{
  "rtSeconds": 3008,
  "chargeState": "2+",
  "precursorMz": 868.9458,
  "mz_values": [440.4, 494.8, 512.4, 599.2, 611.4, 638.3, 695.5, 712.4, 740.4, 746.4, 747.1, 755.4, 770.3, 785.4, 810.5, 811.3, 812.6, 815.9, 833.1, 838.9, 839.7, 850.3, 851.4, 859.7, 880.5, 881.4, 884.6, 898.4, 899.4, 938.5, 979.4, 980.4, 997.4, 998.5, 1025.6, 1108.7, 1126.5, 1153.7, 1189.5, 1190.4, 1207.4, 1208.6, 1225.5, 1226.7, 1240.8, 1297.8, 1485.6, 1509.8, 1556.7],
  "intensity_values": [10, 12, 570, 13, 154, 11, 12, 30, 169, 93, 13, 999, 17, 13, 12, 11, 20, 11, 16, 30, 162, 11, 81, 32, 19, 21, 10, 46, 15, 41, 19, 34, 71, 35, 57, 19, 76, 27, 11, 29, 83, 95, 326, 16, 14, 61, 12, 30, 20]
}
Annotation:
512.4	y4
611.4	y5
712.4	b7
740.4	y6
746.4	y14-18^2
755.4	y14^2
812.6	y15^2
839.7	y7
880.5	b9-18
881.4	b9-17
898.4	b9
899.4	b9 M+1
938.5	y8
980.4	b10-17
997.4	b10
998.5	b10 M+1
1025.6	y9
1126.5	b11
1153.7	y10
1208.6	b12-17
1225.5	b12
1226.7	b12 M+1
1297.8	y12
1509.8	y14
1556.7	b15
Candidate: INPDGSQSVVEVPYAR(+6.02) - 99%
Chemical formula: C69[13C]6H119N21O26
Calculated monoisotopic mass: 1735.8836 Da
Precursor mass error: -3.8 ppm
Cleavages seen: 11 of 15
Source protein: Protein canopy homolog 2 (Cnpy2, Q9QXT0)
Location: 58-73
Taxon: Mus musculus
Measured neutral mass: 1735.877 Da
Stretches of unproven order: P3-D4, G5-S6, P13-A15

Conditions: Species of origin: Mus musculus. Sample conditions: strain: TtT/GF; material: cultured cells; silac mix: vehicle (light) and TGFβ (heavy); fraction: fraction 3. The digesting enzyme was trypsin. Data acquired on LTQ Orbitrap. MS2 resolution: low (0.5 m/z tolerance).